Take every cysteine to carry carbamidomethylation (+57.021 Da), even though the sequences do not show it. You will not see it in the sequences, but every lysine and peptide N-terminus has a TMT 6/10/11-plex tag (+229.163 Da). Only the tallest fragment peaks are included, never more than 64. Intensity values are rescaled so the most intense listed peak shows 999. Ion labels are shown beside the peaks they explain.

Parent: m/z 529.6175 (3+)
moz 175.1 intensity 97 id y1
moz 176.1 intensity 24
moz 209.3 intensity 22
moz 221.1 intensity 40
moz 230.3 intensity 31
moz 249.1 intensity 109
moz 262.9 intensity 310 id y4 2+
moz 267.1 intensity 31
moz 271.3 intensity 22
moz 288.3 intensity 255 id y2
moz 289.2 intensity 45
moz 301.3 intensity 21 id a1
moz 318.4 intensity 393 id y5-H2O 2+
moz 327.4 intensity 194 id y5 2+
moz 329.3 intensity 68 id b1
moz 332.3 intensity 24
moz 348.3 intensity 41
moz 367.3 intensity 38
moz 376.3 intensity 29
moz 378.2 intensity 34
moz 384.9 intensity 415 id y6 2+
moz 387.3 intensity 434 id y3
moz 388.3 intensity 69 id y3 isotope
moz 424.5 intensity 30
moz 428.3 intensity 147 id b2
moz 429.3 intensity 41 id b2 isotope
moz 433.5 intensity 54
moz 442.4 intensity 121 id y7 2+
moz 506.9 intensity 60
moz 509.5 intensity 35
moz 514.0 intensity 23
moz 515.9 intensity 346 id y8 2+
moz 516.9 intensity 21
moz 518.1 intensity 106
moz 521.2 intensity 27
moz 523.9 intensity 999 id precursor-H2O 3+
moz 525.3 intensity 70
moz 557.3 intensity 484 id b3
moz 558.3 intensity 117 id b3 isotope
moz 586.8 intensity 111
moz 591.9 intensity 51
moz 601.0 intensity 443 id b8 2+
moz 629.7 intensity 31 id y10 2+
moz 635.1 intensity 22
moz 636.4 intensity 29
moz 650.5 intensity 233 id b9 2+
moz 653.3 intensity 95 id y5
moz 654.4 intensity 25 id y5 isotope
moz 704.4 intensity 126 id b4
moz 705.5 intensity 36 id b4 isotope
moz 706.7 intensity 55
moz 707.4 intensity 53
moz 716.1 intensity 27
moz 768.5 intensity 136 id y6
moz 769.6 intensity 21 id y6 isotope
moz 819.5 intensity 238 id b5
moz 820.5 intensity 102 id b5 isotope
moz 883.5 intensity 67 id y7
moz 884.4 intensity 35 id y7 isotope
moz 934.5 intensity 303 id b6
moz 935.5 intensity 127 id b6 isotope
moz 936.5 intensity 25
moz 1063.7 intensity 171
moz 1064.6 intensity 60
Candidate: VVEFN[+0.9840]DEHVLR
Confidence in the match: 99%
Chemical formula: C68[13C]4H112N17[15N]O22
Calculated mass: 1585.8303 Da
Precursor mass error: +0.2 ppm
Protein: 40S ribosomal protein S6 (PAPYR_10162, A0ABQ8UC79)
Position in protein: 15-25
Protein's organism: Paratrimastix pyriformis
Order not fixed by the main ion series: none

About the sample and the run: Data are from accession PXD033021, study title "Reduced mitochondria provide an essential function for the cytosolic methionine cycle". Organism: Paratrimastix pyriformis. Sample conditions: material: cells; tmt channels: differential centrifugation subcellular fractions (LOPIT). Digestion: trypsin. Data were collected with CID fragmentation on Orbitrap Fusion. Fragment masses are of low resolution, good to about 0.5 m/z.